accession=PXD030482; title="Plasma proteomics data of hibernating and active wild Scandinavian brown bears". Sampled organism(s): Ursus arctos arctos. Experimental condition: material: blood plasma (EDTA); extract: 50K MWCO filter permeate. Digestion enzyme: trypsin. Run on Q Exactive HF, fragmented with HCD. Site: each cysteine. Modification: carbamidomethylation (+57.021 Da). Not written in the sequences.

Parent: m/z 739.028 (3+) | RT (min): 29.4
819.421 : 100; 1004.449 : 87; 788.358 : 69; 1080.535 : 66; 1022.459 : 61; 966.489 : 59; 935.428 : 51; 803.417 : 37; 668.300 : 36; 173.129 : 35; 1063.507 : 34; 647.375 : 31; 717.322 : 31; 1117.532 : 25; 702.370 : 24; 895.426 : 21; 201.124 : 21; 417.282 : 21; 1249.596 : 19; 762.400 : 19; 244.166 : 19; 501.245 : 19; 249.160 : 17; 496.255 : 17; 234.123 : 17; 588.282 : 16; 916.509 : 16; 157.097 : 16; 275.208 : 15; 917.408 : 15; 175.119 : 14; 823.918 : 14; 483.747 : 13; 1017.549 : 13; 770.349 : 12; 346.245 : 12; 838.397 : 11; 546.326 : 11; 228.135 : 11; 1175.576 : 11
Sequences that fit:
1. SLYHSEAFSINFGDTEAAKK, 0.99
Formula: C99H147N25O33 | Matched intensity: 75% | Neutral mass: 2214.062 Da | Residues the ladder does not order: S1-L2, Y3-H4
Ions assigned: 819.421 y(8), 1004.449 b(9)-H2O, 788.358 b(7), 1080.535 y(10), 1022.459 b(9), 966.489 y(9), 935.428 b(8), 173.129 a(2), 1063.507 y(10)-NH3, 647.375 y(6), 717.322 b(6), 1117.532 b(10)-H2O, 201.124 b(2), 417.282 y(4), 1249.596 b(11), 762.400 y(7), 501.245 b(4), 588.282 b(5), 275.208 y(2), 917.408 b(8)-H2O, 483.747 y(9)++, 770.349 b(7)-H2O, 346.245 y(3), 546.326 y(5), 228.135 int IN